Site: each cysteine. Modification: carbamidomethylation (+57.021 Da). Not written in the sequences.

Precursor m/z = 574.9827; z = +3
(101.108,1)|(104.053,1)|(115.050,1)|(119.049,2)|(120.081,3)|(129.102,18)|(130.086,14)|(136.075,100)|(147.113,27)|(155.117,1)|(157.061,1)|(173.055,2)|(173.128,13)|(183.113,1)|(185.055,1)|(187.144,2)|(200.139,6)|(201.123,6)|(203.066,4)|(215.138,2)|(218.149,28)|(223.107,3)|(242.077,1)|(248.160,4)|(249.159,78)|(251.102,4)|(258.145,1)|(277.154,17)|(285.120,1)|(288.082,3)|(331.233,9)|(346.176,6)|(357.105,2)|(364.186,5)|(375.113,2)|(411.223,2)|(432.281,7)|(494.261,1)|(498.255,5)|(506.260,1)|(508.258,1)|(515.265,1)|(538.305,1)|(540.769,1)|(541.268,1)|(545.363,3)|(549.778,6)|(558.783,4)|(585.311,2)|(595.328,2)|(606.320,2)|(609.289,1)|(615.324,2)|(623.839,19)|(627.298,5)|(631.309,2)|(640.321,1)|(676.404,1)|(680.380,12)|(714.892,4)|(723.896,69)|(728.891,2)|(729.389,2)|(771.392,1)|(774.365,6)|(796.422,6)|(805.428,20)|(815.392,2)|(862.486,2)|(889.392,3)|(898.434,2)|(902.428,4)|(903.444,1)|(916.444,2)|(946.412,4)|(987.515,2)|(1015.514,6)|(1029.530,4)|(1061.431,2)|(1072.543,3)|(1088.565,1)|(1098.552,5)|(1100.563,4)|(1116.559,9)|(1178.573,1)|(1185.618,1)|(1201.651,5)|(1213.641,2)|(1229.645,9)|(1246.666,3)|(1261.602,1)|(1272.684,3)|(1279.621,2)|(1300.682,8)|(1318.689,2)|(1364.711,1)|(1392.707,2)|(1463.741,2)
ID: LYSLGNGRWMLTLAK
Certainty: 0.99
Modified residues: none
Chemical formula: C79H127N21O20S
Matched intensity: 75%
Bond coverage: 13 of 14
Protein match: 2',3'-cyclic-nucleotide 3'-phosphodiesterase (CNP, P09543)
Residues: 372-386
Observed mass: 1721.926 Da
Order not shown by the fragments: G7-R8
Matched peaks:
Imm-K	101.108
Imm-M	104.053
y1-H2O	129.102
y1-NH3	130.086
Imm-Y	136.075
y1	147.113
int(LT-CO)	187.144
y2-H2O	200.139
y2-NH3	201.123
int(LT)	215.138
y2	218.149
int(YS-CO)	223.107
a2	249.159
int(YS)	251.102
int(SLG)	258.145
b2	277.154
y3	331.233
b3-H2O	346.176
b3	364.186
y4	432.281
b9-H2O++	515.265
y9++	538.305
y5	545.363
y10++	595.328
y11-NH3++	615.324
y11++	623.839
b6-NH3	631.309
y6	676.404
y12++	680.380
y13-H2O++	714.892
y13++	723.896
y14-H2O++	796.422
y14++	805.428
y7	862.486
b9-H2O	1029.530
b10	1178.573
y11-NH3	1229.645
y11	1246.666
a12	1364.711
b12	1392.707

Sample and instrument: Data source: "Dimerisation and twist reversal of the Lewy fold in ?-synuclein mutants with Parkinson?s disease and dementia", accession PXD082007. Organism of origin: Homo sapiens. Experimental condition: material: brain; extract: sarkosyl-insoluble fraction; method: label-free LC-MS/MS, Q Exactive Plus. The sample was digested using trypsin. How were the ions fragmented? By HCD.